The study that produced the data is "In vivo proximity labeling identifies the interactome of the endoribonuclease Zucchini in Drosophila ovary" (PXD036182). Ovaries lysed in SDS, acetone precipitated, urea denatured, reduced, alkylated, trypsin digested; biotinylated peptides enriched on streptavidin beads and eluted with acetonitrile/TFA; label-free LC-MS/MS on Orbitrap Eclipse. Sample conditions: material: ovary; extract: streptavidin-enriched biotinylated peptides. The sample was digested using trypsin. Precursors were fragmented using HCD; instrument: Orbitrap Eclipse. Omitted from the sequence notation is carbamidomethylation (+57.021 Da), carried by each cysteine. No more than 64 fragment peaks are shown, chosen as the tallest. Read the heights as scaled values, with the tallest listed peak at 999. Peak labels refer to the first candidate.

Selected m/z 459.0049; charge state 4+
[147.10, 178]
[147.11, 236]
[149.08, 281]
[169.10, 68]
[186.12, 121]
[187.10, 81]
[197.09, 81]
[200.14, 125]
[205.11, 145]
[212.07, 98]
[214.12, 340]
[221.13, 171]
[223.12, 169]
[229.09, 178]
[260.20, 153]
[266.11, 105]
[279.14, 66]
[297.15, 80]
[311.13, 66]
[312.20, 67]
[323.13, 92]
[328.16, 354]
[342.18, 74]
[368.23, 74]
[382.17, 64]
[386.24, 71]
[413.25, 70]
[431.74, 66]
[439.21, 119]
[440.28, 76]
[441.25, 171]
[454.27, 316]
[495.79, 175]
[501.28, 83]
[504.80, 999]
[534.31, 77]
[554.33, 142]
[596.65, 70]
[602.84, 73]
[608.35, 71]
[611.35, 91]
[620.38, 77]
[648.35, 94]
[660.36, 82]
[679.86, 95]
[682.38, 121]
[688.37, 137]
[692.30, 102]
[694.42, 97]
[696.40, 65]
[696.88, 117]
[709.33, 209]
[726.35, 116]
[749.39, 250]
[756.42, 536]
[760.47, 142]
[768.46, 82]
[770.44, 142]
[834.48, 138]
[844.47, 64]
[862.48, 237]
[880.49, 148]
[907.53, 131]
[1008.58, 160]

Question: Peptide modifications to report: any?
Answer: No reportable modification.

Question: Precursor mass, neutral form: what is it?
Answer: 1831.990 Da, found by subtracting 1.00728 from the m/z and multiplying the difference by 4.

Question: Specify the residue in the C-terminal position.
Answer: K, that is, lysine.

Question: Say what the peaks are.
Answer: y1 +K = 147.11; y2 +L = 260.20; y6 = 760.47; y7 +F = 907.53; y7^2 = 454.27; y8 +T = 1008.58; y8^2 = 504.80; y9^2 +V = 554.33; y10^2 +N = 611.35; y12^2 +GN = 696.88; b2 +VN = 214.12; b3 +N = 328.16; b7 = 726.35; y8-H2O^2 = 495.79; y10-NH3^2 = 602.84; y12-NH3^2 = 688.37; b2-NH3 = 197.09; b3-NH3 = 311.13; b7-NH3 = 709.33; a2 = 186.12; NN internal = 229.09; NNL internal = 342.18; ERSK internal = 501.28

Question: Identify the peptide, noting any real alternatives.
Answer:
* VNNLGNNVTFERSKLK, 0.99

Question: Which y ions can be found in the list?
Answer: y1, y2, y6, y7, y8, y9, y10 and y12.

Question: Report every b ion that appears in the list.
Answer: b2, b3 and b7.